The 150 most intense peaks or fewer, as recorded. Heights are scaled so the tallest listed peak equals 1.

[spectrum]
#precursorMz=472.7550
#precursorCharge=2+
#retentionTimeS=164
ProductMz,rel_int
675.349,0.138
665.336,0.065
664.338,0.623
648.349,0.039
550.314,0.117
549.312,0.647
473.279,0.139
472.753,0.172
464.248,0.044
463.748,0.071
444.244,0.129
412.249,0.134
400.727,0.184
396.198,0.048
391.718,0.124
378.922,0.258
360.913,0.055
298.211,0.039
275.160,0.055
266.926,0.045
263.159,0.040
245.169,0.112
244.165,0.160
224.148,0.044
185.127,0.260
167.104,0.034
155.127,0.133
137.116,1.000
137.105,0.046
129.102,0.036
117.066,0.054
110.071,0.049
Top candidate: GSK[+8.0142]DHNIR[+10.0083] (confident, 99%)
Monoisotopic mass: 943.4954 Da
Share of listed intensity explained: 57%
Backbone bonds with an ion: 7 of 7
Source protein: DNA-dependent protein kinase catalytic subunit (PRKDC, P78527)
Precursor neutral mass: 943.495 Da
Labelled peaks: 110.071 [H immonium], 117.066 [a2], 185.127 [y1], 224.148 [int SK[+8.0142]], 263.159 [b3-H2O], 275.160 [y4^2], 298.211 [y2], 391.718 [y6-H2O^2], 396.198 [b4], 400.727 [y6^2], 412.249 [y3], 444.244 [y7^2], 463.748 [precursor-H2O^2], 464.248 [precursor-H2O^2 M+1], 472.753 [precursor^2], 549.312 [y4], 550.314 [y4 M+1], 664.338 [y5], 665.336 [y5 M+1]

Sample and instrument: In terms of species, the sample is from Homo sapiens. The digesting enzyme was trypsin. Peptides were fragmented with HCD and the spectra were recorded on Q Exactive.